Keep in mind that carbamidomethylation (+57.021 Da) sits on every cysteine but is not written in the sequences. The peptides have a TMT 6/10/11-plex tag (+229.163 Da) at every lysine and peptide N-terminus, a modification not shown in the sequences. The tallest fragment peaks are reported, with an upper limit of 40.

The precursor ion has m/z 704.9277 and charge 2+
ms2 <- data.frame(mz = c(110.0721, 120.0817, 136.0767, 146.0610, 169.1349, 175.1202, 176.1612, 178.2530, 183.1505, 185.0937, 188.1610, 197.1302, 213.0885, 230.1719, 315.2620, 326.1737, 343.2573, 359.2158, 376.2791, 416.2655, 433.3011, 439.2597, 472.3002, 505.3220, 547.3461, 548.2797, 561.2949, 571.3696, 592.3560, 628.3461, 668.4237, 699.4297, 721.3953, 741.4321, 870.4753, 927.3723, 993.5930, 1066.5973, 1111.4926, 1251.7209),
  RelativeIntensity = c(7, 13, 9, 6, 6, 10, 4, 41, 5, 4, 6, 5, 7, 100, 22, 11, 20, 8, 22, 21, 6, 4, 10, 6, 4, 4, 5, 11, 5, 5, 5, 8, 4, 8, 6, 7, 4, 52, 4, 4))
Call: IPVELPDLAGR [high]
Calculated mass: 1407.8289 Da | Error: +8.5 ppm | Share of listed intensity explained: 55% | Source protein: ATP-dependent zinc metalloprotease FtsH (ftsH, B8G231) | Position in protein: 334-344 | Taxon: Desulfitobacterium hafniense | Precursor neutral mass: 1407.841 Da | Order not shown by the fragments: P2-V3, P6-D7, L8-G10
Labelled peaks: 175.1202 = y1 +R, 416.2655 = y4 +LAG, 628.3461 = y6 +PD, 741.4321 = y7 +L, 870.4753 = y8 +E, 1066.5973 = y10 +PV, 343.2573 = b1 +I, 668.4237 = b4 +PVE, 993.5930 = b7 +LPD, 315.2620 = a1, 326.1737 = internal-PVE, 439.2597 = internal-PVEL, 230.1719 = whole tag

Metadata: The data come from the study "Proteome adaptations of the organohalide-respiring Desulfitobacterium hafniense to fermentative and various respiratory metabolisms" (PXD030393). The biological source of the sample is Desulfitobacterium hafniense DCB-2. Conditions of this sample: strain: DCB-2; material: cells; extract: OFF-Gel peptide fraction; fraction: 01. Proteolysis was carried out with trypsin. Measured on Orbitrap Fusion Lumos (HCD).